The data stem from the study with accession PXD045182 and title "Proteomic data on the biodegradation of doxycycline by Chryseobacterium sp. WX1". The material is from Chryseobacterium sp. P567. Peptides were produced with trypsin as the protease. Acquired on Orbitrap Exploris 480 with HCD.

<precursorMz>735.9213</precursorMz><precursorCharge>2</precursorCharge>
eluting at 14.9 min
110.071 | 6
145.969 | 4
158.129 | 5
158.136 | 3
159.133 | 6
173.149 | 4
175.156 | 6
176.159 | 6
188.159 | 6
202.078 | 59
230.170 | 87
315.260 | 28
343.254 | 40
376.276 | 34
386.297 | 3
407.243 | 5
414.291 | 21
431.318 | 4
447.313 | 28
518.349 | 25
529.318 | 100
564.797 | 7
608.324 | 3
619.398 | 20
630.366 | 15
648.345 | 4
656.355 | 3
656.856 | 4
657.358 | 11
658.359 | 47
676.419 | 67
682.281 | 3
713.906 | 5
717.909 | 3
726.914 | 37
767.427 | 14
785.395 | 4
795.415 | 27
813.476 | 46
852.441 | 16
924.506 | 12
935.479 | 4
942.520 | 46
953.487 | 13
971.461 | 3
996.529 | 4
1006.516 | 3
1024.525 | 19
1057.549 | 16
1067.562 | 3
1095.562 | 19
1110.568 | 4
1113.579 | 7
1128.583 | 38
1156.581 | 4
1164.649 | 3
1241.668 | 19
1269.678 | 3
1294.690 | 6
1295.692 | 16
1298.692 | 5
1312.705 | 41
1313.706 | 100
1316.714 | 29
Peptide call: [+229.1629]-IADEHGTAAK[+229.1629]
Certainty: 99%
Also possible: none in contention
Elemental formula: C58[13C]8H109N15[15N]2O20
Precursor mass error: +2.5 ppm
Matched intensity: 69%
Backbone bonds with an ion: 9 of 9
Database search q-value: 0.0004
Observed mass: 1469.828 Da
Order not fixed by the main ion series: none
Explained peaks: y1 = 376.276, y2 = 447.313, y3 = 518.349, y4 = 619.398, y5 = 676.419, y6 = 813.476, y6++ = 407.243, y7 = 942.520, y8 = 1057.549, y9 = 1128.583, y9++ = 564.797, b1 = 343.254, b2 = 414.291, b3 = 529.318, b4 = 658.359, b5 = 795.415, b6 = 852.441, b7 = 953.487, b8 = 1024.525, b9 = 1095.562, y7-H2O = 924.506, y9-H2O = 1110.568, b7-H2O = 935.479, b8-H2O = 1006.516, a1 = 315.260, a2 = 386.297, a4 = 630.366, a5 = 767.427, a8 = 996.529, a9 = 1067.562, p-H2O++ = 726.914, imm H = 110.071, intact tag = 230.170